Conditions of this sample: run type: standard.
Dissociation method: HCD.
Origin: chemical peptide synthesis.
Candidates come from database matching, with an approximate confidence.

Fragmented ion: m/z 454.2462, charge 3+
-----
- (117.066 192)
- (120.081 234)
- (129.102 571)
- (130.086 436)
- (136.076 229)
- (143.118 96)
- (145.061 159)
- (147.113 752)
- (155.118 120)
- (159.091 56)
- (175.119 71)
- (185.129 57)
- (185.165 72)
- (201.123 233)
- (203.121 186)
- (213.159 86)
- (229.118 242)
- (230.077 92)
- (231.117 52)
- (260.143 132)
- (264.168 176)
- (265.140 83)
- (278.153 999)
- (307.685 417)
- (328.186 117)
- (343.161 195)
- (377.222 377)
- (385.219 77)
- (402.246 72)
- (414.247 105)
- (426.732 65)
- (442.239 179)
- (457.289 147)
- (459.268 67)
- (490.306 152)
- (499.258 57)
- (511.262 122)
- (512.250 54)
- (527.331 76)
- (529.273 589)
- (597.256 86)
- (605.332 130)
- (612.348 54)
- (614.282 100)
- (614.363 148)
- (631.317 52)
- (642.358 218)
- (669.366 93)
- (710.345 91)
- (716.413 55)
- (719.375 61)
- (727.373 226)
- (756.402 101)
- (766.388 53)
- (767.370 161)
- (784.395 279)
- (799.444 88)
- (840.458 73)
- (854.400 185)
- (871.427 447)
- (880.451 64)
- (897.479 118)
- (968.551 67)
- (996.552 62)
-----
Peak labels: a2+ (117.066), y1-H2O+ (129.102), y1-NH3+ (130.086), b2+ (145.061), y1+ (147.113), internal LV-CO (185.165), internal DL-CO (201.123), internal VM-CO (203.121), internal LV (213.159), internal DL (229.118), internal ND (230.077), internal VM (231.117), y2-H2O+ (260.143), b5++ (265.140), y2+ (278.153), internal DLV (328.186), internal DLN (343.161), y3+ (377.222), internal IRD (385.219), b4+ (414.247), internal GIRD (442.239), y4+ (490.306), internal RDLN (499.258), b5-H2O+ (511.262), b5-NH3+ (512.250), b5+ (529.273), y5+ (605.332), a6+ (614.363), b6+ (642.358), y6+ (719.375), b7+ (756.402), b8-NH3+ (854.400), b8+ (871.427)
Possible peptides:
1. SGIRDLNDLVMK, very high, 99%
Monoisotopic mass: 1359.7180 Da | Explained intensity: 68% | Bonds covered: 9 of 11 | Precursor neutral mass: 1359.717 Da | Order not fixed by the main ion series: S1-G2, I3-R4